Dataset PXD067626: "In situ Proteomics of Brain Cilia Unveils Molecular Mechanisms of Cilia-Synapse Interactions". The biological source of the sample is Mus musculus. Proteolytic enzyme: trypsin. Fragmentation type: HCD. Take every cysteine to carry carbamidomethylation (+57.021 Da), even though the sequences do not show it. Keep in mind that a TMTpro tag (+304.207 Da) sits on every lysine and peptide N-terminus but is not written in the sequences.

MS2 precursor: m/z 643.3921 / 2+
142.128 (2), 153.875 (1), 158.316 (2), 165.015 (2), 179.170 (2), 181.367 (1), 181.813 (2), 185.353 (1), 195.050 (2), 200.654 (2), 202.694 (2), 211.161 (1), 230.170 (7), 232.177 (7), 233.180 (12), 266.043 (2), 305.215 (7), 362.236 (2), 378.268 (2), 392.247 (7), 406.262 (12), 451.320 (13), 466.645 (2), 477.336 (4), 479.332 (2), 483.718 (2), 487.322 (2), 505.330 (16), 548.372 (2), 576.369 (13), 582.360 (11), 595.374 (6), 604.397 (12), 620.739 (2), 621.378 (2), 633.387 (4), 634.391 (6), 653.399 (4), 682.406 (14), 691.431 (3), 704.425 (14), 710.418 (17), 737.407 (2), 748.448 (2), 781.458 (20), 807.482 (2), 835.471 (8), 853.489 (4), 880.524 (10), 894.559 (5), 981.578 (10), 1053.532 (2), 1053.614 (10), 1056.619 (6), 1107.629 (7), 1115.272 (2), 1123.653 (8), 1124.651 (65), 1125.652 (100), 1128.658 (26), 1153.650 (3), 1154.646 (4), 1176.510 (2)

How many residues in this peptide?
The peptide has 7 residues.

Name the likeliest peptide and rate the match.
TVAGAMK 99%

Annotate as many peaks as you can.
305.22 (cleaved tag), 378.27 (a1), 406.26 (b1), 451.32 (y1), 477.34 (a2), 487.32 (b2-H2O), 505.33 (b2), 548.37 (a3), 576.37 (b3), 582.36 (y2), 633.39 (b4), 634.39 (prec-H2O++), 653.40 (y3), 704.43 (b5), 710.42 (y4), 781.46 (y5), 835.47 (b6), 880.52 (y6)

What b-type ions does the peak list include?
b1, b2, b3, b4, b5 and b6.